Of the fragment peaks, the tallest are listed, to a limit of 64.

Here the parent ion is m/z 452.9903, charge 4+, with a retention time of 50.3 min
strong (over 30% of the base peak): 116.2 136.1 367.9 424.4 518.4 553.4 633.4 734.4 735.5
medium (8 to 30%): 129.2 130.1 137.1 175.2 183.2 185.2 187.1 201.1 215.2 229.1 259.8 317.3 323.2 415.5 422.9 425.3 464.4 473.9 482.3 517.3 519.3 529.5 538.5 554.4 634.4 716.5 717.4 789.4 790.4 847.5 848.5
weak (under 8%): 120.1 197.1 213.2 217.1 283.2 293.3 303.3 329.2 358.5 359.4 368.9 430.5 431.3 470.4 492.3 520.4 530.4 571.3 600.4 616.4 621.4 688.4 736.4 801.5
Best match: EIKEAYEVLTDSQKR (confident)
Molecular formula: C78H129N21O28; Precursor mass error: +0.3 ppm; Share of listed intensity explained: 60%; Bond coverage: 7 of 14; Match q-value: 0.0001; Measured neutral mass: 1807.932 Da
Peak annotations:
immonium Y: 136.1
y6 or b6: 734.4
y7^2+: 424.4
b6^2+ or y6^2+: 367.9
y5: 633.4
y4: 518.4
b5-18: 553.4
y8^2+: 473.9
y7: 847.5
b9-18^2+ or y9-18^2+: 529.5
b6-18 or y6-18: 716.5
y1: 175.2
y5^2+: 317.3
y5 iso1: 634.4
b5-18 iso1: 554.4
y9^2+ or b9^2+: 538.5
y7 iso1: 848.5
y4^2+: 259.8
y7-18^2+: 415.5
a2: 215.2
y4 iso1: 519.3
b5: 571.3
y2: 303.3
y5-17: 616.4

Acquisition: The sample was digested using trypsin. Recorded with HCD fragmentation (instrument: Orbitrap Fusion). Expect fragment mass errors of up to 0.5 m/z.